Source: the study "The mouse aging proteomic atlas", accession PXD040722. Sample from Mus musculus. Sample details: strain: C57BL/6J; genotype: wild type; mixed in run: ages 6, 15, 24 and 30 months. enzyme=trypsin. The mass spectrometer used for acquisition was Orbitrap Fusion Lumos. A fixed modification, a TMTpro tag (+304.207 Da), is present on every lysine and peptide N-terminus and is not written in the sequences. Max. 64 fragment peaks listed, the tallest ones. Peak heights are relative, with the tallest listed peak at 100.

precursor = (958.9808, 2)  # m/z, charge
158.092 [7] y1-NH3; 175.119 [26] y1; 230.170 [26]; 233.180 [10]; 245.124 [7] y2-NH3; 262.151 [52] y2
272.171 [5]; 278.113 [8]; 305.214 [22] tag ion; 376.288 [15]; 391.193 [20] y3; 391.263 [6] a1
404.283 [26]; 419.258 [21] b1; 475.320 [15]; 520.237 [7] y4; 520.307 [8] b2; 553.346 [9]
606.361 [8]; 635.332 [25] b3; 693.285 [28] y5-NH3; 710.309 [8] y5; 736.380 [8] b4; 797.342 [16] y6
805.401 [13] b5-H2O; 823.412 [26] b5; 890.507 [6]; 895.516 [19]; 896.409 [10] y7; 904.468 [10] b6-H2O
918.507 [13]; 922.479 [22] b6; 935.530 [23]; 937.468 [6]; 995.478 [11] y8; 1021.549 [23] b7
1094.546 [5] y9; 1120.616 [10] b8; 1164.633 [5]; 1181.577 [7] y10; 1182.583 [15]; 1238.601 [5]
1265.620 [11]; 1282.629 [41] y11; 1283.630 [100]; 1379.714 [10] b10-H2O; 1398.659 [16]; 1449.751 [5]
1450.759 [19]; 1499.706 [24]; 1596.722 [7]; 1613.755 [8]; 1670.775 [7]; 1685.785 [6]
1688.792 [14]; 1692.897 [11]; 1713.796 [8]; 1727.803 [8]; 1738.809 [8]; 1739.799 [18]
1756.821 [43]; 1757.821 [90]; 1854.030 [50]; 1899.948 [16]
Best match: NTDTSVVVSW(kyn)EESR (fairly high, 90%)
Mods: oxidation to kynurenine on W10; Formula: C74[13C]7H130N20[15N]2O31; Mass error: +1.2 ppm; Share of listed intensity explained: 40%; Backbone bonds with an ion: 13 of 13; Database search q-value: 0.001; Protein match: Myomesin-1 (Myom1, Q62234); Position in protein: 730-743; Species: Mus musculus; Residues the ladder does not order: none